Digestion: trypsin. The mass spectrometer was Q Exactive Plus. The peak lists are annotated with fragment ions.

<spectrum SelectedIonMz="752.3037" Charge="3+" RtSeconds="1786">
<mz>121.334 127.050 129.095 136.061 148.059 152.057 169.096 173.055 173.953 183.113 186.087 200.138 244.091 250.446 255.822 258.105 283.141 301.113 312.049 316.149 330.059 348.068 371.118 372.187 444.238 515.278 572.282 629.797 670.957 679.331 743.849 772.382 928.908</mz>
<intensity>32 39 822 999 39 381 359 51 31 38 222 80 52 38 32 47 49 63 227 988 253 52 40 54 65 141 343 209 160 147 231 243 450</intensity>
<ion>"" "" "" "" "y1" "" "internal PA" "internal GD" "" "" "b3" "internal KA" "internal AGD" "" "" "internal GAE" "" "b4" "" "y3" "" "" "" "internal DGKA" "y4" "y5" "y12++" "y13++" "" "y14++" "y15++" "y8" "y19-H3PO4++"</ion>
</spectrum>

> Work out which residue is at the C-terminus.
Glutamate, symbol E.

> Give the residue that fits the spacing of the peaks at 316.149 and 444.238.
Delta = 128.089; match: lysine (K) (residue mass 128.095).

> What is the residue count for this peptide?
Its length is 23 residues.

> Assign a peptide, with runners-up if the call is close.
#1 GAGDGS[+79.9663]DEEVDGKADGAEAKPAE, very strong

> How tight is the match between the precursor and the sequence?
The error is -0.8 ppm, given a calculated m/z of 752.3043.